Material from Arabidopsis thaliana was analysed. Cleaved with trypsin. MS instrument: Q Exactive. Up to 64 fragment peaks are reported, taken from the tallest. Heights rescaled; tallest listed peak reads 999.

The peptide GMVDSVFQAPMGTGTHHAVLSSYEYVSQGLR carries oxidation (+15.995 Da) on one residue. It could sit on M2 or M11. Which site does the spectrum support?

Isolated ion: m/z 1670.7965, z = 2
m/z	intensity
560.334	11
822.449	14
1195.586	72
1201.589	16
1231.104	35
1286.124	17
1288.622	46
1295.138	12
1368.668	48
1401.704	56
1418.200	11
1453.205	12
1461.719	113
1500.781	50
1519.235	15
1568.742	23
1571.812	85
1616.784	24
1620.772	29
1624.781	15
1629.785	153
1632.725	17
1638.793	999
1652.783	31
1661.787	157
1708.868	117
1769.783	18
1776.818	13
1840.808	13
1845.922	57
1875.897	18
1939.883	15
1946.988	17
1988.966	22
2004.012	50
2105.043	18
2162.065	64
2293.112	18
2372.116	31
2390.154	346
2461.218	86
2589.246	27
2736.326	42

It sits on M2: GM[Oxidation]VDSVFQAPMGTGTHHAVLSSYEYVSQGLR. M2 accounts for y27^2 at 1461.719, y22 at 2390.154 and y23 at 2461.218, which M11 cannot do.

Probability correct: 0.99
Ion assignments: [(822.449, "y7"), (1195.586, "y22^2"), (1201.589, "y10"), (1231.104, "y23^2"), (1286.124, "y24-H2O^2"), (1288.622, "y11"), (1295.138, "y24^2"), (1368.668, "y25^2"), (1401.704, "y12"), (1418.200, "y26^2"), (1453.205, "y27-NH3^2"), (1461.719, "y27^2"), (1500.781, "y13"), (1519.235, "y28^2"), (1571.812, "y14"), (1632.725, "b16"), (1638.793, "parent-CH4SO^2"), (1661.787, "parent-H2O^2"), (1708.868, "y15"), (1769.783, "b17"), (1776.818, "b18-CH4SO"), (1840.808, "b18"), (1845.922, "y16"), (1875.897, "b19-CH4SO"), (1939.883, "b19"), (1946.988, "y17"), (1988.966, "b20-CH4SO"), (2004.012, "y18"), (2105.043, "y19"), (2162.065, "y20"), (2293.112, "y21"), (2372.116, "b23-H2O"), (2390.154, "y22"), (2461.218, "y23"), (2589.246, "y24"), (2736.326, "y25")]